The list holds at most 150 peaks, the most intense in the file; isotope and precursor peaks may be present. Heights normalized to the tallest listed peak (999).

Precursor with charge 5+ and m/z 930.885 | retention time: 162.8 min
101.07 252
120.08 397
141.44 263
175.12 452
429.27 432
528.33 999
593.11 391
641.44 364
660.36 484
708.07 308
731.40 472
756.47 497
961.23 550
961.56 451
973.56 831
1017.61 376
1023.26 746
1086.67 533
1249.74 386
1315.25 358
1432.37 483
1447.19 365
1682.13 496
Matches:
1. [TMT6plex]-AQVLDC[Carbamidomethyl]GLQEQLWPHMESLRPRPSVYIPEFIAANQTAR (probable, 90%)
Modifications: a TMT 6/10/11-plex tag on the N-terminus and carbamidomethylation on C6
Chemical formula: C204[13C]4H326N57[15N]O59S2
Share of listed intensity explained: 62%
Protein: Inositol-3-phosphate synthase 1 (Isyna1, Q9JHU9)
Residues: 154-191
Measured neutral mass: 4649.389 Da
Labelled peaks: 120.08: immonium F | 175.12: y1+ | 429.27: b2+ | 528.33: b3+ | 641.44: b4+ | 660.36: y6+ | 731.40: y7+ | 756.47: b5+ | 961.23: y25+++ | 973.56: b7+ | 1023.26: y26+++ | 1086.67: b8+

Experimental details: Taxon: Mus musculus. 4xS1m aptamer RNA affinity pulldown from cryomilled lysates, RNase A elution, reduction/alkylation, trypsin digestion, C18 desalting, TMT 6plex labelling; nano-UPLC C18 180 min gradient, Orbitrap Elite data-dependent top-15 HCD. The sample was digested using trypsin. Acquisition details: instrument LTQ Orbitrap Elite, fragmentation HCD. MS2 resolution: low (0.5 m/z tolerance).